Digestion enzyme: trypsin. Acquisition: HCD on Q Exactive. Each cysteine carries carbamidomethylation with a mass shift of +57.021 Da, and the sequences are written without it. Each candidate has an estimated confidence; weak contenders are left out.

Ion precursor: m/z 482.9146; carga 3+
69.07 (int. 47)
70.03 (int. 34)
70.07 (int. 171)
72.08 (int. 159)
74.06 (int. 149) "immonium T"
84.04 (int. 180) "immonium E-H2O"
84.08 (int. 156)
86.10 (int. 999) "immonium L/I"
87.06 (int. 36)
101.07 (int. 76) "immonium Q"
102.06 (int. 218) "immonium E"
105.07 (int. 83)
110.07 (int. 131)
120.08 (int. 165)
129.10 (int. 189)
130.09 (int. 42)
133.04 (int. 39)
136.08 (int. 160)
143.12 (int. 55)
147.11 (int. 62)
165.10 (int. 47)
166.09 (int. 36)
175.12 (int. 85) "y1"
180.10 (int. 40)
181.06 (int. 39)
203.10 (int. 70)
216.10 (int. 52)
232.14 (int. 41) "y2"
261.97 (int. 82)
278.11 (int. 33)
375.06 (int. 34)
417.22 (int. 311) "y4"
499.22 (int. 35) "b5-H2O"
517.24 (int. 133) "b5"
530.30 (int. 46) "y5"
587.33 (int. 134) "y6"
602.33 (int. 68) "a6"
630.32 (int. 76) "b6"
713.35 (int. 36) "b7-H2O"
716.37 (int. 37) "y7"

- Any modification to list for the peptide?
  Negative.

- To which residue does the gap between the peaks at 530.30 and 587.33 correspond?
  They sit 57.03 apart, and that matches glycine (G) (residue mass 57.02).

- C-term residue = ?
  It is arginine (R).

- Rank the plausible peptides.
  REGSSITEGIGQGR - very high, 99%

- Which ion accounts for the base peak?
  m/z 86.10 = immonium L/I; the immonium ion of leucine or isoleucine.

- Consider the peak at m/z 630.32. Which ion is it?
  The ion observed at m/z 630.32 is b6. It represents the first 6 residues (REGSSI), charge 1+.

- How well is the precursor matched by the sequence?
  theoretical_mz=482.9147; error=-0.2 ppm.

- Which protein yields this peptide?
  Cysteine synthase 1 (TRIADDRAFT_50088, B3RT96, Trichoplax adhaerens), residues 214 to 227.